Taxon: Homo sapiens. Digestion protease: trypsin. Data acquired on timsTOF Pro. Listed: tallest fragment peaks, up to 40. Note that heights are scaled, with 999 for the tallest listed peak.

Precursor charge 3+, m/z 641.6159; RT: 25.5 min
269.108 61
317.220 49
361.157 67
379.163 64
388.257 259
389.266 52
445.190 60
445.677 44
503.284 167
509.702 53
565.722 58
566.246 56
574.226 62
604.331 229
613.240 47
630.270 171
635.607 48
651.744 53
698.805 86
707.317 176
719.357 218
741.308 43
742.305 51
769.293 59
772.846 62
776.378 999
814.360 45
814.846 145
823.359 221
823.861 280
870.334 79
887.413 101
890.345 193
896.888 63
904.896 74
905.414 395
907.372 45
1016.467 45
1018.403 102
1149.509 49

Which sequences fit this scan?
GGYTMHQDQEGDTDAGLK (0.99)

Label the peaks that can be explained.
269.108 -> int(MH), 317.220 -> y3, 361.157 -> b4-H2O, 379.163 -> b4, 388.257 -> y4, 445.677 -> b8(2+), 503.284 -> y5, 509.702 -> b9(2+), 565.722 -> b10-NH3(2+), 566.246 -> y11-NH3(2+), 574.226 -> b10(2+), 604.331 -> y6, 630.270 -> y12-NH3(2+), 635.607 -> precursor-H2O(3+), 651.744 -> b12-NH3(2+), 698.805 -> y13-NH3(2+), 707.317 -> y13(2+), 719.357 -> y7, 772.846 -> y14(2+), 776.378 -> y8, 814.360 -> y15-H2O(2+), 814.846 -> y15-NH3(2+), 823.359 -> y15(2+), 823.861 -> y15(2+) isotope, 887.413 -> y9-H2O, 890.345 -> b8, 904.896 -> y16(2+), 905.414 -> y9, 1016.467 -> y10-NH3, 1018.403 -> b9